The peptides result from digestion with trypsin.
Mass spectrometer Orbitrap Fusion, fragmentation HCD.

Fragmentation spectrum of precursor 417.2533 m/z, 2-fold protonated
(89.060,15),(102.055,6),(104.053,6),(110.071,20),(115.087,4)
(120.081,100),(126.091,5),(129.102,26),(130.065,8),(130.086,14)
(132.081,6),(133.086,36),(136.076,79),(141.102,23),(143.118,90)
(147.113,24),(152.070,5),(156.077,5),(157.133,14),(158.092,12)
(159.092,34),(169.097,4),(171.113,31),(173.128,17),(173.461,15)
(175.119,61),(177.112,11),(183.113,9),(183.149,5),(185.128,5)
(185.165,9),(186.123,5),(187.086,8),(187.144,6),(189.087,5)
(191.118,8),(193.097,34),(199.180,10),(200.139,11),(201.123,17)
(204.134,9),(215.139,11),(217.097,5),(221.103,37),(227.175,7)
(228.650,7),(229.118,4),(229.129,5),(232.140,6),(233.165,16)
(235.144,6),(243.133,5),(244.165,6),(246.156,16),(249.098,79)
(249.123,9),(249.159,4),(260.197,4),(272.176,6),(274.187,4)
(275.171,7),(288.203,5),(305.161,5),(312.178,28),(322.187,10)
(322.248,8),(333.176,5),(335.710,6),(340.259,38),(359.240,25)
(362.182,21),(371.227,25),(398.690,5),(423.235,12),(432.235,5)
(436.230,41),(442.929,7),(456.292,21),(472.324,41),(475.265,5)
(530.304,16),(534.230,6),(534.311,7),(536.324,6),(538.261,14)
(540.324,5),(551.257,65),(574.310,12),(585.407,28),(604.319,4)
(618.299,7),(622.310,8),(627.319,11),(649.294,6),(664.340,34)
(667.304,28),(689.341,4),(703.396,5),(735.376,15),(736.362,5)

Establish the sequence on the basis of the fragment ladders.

From precursor m/z 417.2533 and charge 2+, the neutral mass comes to 832.492 Da.

y-ion ladder, read starting at the C-terminus, from H2O plus a proton (19.018):
y1 175.119: +156.101 = R
y2 246.156: +71.037 = A
y3 359.240: +113.084 = L/I
y4 472.324: +113.084 = L/I
y5 585.407: +113.083 = L/I
Delta mass, final y ion to intact peptide (MH+): 248.09 = a gap that could be M(+15.99) + T

Reading from the N-terminal end, the b series starts at a proton (1.007):
b2 249.098: +248.091 = a gap that could be M(+15.99) + T
b3 362.182: +113.084 = L/I
b4 475.265: +113.083 = L/I
Mass difference, last b ion to MH+ minus H2O: 340.22 = a gap, left open

What the steps support is <248.091>LLLAR; they leave the rest open. Mass does not tell L from I, so L stands for either.

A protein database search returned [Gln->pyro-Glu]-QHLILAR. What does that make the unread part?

The gap of 248.091 is [Gln->pyro-Glu]-QH, calculated 248.091.
Peptide mass: 832.492 Da (calculated).

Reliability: 98%
Annotated peaks:
110.071  H immonium
158.092  y1-17
175.119  y1
221.103  a2
229.129  y2-17
246.156  y2
249.098  b2
340.259  internal LIL
359.240  y3
362.182  b3
472.324  y4
475.265  b4
585.407  y5